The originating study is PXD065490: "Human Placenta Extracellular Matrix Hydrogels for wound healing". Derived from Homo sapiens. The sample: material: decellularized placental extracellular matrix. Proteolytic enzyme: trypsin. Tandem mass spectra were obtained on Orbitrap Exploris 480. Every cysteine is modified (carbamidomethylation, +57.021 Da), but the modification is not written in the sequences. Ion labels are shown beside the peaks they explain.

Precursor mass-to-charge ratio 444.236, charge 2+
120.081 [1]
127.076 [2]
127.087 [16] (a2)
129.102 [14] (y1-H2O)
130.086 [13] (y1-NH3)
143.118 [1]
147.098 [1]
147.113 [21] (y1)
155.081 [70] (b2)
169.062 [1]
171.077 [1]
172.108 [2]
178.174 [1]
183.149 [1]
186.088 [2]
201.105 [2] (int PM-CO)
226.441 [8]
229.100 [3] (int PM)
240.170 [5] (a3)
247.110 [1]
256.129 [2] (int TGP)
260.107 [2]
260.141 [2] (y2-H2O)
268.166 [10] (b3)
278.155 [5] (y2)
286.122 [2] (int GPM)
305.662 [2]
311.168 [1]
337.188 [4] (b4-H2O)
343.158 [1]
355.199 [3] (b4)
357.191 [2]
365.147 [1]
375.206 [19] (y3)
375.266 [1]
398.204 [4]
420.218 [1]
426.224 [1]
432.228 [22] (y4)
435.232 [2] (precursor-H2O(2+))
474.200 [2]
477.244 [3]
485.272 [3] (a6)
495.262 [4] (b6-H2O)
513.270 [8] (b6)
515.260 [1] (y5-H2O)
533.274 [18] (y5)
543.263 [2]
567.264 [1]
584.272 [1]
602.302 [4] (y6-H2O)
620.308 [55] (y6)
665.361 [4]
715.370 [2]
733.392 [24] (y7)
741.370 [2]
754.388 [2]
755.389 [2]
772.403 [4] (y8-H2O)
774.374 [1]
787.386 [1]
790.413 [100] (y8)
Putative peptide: PGISTGPMK
Chance of being right: 0.99
Mods: none
Theoretical neutral mass: 886.4582 Da
Source protein: Laminin subunit beta-1 (LAMB1, P07942)
Protein positions: 175-183
Taxon: Homo sapiens
Observed mass: 886.457 Da
Termini: one end was not made by the enzyme
Order not shown by the fragments: none